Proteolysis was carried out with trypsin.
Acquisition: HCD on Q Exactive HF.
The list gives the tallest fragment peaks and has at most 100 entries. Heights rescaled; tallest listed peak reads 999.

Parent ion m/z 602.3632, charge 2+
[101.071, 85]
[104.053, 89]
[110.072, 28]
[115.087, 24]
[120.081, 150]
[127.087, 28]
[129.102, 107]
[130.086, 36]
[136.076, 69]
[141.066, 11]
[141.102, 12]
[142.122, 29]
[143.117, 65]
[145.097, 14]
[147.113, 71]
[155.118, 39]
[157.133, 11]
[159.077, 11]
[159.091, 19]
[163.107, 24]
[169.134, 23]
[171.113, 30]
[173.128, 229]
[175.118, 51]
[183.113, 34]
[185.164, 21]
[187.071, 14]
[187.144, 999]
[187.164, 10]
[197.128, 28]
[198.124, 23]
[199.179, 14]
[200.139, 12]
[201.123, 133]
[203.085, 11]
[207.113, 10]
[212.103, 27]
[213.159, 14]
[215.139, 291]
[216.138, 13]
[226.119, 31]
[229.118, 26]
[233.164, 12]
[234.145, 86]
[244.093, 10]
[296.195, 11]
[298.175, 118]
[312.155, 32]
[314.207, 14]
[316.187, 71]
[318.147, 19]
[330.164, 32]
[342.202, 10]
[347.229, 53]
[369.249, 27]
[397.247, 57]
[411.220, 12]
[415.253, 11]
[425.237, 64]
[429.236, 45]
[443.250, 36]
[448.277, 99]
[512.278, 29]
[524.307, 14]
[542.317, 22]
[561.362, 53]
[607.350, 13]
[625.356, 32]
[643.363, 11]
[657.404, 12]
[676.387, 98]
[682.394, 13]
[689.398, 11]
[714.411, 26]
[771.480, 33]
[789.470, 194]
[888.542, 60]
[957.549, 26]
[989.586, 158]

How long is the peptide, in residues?
Residues: 11.

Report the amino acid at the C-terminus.
It is lysine (K).

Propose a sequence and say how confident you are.
TLTVIDITLSK
Conf.: 99%

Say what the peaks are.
[(129.102, "y1-H2O"), (130.086, "y1-NH3"), (147.113, "y1"), (173.128, "internal TV-CO"), (183.113, "internal TV-H2O"), (185.164, "internal VI-CO"), (187.144, "a2"), (197.128, "b2-H2O"), (201.123, "internal TV"), (213.159, "internal VI"), (215.139, "b2"), (216.138, "y2-H2O"), (229.118, "internal ID"), (234.145, "y2"), (296.195, "internal LTV-H2O"), (298.175, "b3-H2O"), (312.155, "internal DIT-H2O"), (314.207, "internal LTV"), (316.187, "b3"), (330.164, "internal DIT"), (342.202, "internal IDI"), (347.229, "y3"), (397.247, "b4-H2O"), (415.253, "b4"), (429.236, "internal TVID"), (443.250, "internal IDIT"), (448.277, "y4"), (561.362, "y5"), (625.356, "b6-H2O"), (643.363, "b6"), (676.387, "y6"), (789.470, "y7"), (888.542, "y8"), (989.586, "y9")]

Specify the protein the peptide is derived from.
DNA/RNA-binding protein Alba-like domain-containing protein (PCOR1329_LOCUS47666, A0ABN9UDQ0, Prorocentrum cordatum), residues 104 to 114.

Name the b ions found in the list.
b2, b3, b4 and b6.

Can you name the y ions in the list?
y1, y2, y3, y4, y5, y6, y7, y8 and y9.